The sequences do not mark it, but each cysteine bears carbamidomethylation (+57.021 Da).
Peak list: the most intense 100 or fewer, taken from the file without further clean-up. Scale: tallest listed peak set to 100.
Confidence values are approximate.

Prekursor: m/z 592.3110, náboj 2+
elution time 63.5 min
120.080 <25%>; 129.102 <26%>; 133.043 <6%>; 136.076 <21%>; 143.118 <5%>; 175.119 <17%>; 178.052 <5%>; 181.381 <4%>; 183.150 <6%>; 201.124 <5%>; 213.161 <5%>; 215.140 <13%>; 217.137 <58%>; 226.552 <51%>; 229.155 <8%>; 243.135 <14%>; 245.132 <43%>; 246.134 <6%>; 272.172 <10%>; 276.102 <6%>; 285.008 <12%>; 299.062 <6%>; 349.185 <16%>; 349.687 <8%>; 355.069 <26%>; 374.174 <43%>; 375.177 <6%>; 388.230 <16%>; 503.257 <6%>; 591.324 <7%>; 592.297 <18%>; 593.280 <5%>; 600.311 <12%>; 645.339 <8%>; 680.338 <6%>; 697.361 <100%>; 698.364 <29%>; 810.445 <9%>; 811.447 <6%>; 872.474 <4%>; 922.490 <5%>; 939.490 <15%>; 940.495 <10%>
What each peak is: y1+ at 175.119 | y4+ at 388.230 | y5+ at 503.257 | y6+ at 600.311 | y7+ at 697.361 | y7++ at 349.185 | y8+ at 810.445 | y9+ at 939.490 | b2+ at 245.132 | b3+ at 374.174 | y7-NH3+ at 680.338 | a2+ at 217.137 | internal LE-CO at 215.140 | internal LE at 243.135 | b2+ isotope at 246.134 | y7++ isotope at 349.687 | b3+ isotope at 375.177 | y7+ isotope at 698.364 | y8+ isotope at 811.447 | y9+ isotope at 940.495
Sequence: MLEIPPDVGGR (prob. 99%)
Modified residues: none | Chemical formula: C51H86N14O16S | Monoisotopic mass: 1182.6067 Da | Explained intensity: 61% | Cleavages seen: 7 of 10 | Protein's organism: Fervidobacterium changbaicum | Observed mass: 1182.607 Da | Residues the ladder does not order: M1-L2, V8-G10

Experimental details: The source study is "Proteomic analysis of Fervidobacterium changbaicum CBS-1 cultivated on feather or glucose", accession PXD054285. The sample was obtained from Fervidobacterium changbaicum. Experimental condition: strain: CBS-1; genome: CP026721. The enzyme used for digestion was trypsin. The measurements were made on Orbitrap Exploris 480.